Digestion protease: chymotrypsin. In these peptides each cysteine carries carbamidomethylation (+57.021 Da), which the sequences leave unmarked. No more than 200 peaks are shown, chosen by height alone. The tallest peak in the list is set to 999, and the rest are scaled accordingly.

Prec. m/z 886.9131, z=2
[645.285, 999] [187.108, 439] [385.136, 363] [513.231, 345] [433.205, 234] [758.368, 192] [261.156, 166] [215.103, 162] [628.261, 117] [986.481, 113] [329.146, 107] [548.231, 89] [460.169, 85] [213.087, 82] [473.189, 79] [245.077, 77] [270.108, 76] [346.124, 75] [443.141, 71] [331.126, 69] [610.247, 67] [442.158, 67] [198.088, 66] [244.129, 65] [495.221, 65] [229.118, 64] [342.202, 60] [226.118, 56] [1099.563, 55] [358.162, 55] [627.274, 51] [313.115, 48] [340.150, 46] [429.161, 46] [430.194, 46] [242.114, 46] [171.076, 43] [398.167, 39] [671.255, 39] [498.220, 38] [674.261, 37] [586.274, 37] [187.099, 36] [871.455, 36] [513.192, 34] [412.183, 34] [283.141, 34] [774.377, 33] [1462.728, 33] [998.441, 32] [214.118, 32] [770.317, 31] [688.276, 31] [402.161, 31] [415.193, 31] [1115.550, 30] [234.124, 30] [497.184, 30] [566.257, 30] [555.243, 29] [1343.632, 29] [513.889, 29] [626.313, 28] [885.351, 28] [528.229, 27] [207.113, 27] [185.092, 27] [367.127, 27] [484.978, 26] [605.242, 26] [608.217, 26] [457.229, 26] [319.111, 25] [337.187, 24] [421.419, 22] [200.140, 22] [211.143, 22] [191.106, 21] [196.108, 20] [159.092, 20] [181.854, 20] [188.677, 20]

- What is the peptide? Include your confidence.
  DVNTDEIDLLPDGDKN
Estimated probability: 0.99
Could also be: n/a

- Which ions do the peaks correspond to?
  m/z 645.285: y(6)
m/z 187.108: a(2)
m/z 385.136: internal-PDGD
m/z 513.231: internal-PDGDK
m/z 433.205: y(4)
m/z 758.368: y(7)
m/z 261.156: y(2)
m/z 215.103: b(2)
m/z 628.261: y(6)-NH3
m/z 986.481: y(9)
m/z 329.146: b(3)
m/z 548.231: y(5)
m/z 460.169: internal-NTDE
m/z 213.087: internal-PD
m/z 473.189: internal-DEID
m/z 245.077: internal-DE
m/z 270.108: internal-PDG
m/z 346.124: internal-TDE
m/z 331.126: internal-NTD
m/z 244.129: y(2)-NH3
m/z 229.118: internal-ID
m/z 342.202: internal-IDL
m/z 1099.563: y(10)
m/z 358.162: internal-DEI
m/z 627.274: y(6)-H2O
m/z 313.115: internal-NTD-H2O
m/z 340.150: internal-DEI-H2O
m/z 430.194: b(4)
m/z 674.261: b(6)
m/z 871.455: y(8)
m/z 412.183: b(4)-H2O
m/z 998.441: b(9)-NH3
m/z 214.118: internal-VN
m/z 770.317: b(7)-NH3
m/z 415.193: y(4)-H2O
m/z 1343.632: y(12)
m/z 185.092: internal-PD-CO
m/z 211.143: internal-LP

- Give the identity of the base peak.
  m/z 645.285 represents y(6), namely the last 6 residues (PDGDKN), charge 1+.

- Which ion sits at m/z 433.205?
  The m/z 433.205 peak is y(4), meaning the last 4 residues (GDKN), charge 1+.

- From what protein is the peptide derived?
  Mitochondrial import inner membrane translocase subunit Tim29 (CELE_R04F11.5, Q8WQD7), residues 170 to 185.

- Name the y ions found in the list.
  y2, y4, y5, y6, y7, y8, y9, y10 and y12.